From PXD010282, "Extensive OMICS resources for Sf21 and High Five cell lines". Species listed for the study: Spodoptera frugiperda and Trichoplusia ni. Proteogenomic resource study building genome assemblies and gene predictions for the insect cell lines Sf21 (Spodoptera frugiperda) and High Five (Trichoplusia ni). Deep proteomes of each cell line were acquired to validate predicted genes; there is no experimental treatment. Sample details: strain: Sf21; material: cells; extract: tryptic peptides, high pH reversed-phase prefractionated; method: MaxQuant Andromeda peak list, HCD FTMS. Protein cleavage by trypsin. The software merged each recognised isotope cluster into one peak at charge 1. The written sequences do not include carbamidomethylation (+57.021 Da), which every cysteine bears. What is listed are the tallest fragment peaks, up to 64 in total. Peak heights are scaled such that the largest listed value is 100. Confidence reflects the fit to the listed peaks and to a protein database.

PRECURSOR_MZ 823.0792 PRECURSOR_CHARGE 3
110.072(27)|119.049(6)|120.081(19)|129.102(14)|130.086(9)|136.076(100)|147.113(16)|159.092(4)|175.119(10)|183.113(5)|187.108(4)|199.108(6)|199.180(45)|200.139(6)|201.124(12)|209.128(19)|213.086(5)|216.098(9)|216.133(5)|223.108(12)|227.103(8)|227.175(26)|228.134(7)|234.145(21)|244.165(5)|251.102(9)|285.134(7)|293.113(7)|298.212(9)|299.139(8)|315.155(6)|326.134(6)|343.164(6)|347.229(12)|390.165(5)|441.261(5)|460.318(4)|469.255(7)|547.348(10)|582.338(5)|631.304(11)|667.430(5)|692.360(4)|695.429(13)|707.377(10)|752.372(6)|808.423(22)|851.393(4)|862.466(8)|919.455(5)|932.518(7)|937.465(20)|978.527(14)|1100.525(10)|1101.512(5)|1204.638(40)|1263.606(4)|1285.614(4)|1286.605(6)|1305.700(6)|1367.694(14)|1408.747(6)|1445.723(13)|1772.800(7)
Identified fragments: 110.072: H immonium, 120.081: F immonium, 129.102: y1-H2O, 130.086: y1-NH3, 136.076: Y immonium, 147.113: y1, 183.113: internal SL-H2O, 199.108: internal PE-CO, 199.180: a2, 201.124: internal SL, 213.086: internal PD, 216.133: y2-H2O, 227.103: internal PE, 227.175: b2, 234.145: y2, 285.134: internal FH, 293.113: internal EY, 298.212: b3, 347.229: y3, 390.165: internal PEY, 460.318: y4, 469.255: internal ALFH, 547.348: y5, 667.430: a6, 695.429: b6, 707.377: y6, 808.423: y7, 919.455: y8-H2O, 937.465: y8, 978.527: b9, 1100.525: y9, 1204.638: b11, 1263.606: y10, 1367.694: b12, 1772.800: y15
Proposed sequence: ILALFHPDAPEYYETCSLLSK, probability 99%
Mods: only the fixed ones; Elemental formula: C114H171N25O34S; Theoretical neutral mass: 2466.2141 Da; Mass error: +0.7 ppm; Intensity explained: 72%; Bonds covered: 14 of 20; Observed mass: 2466.216 Da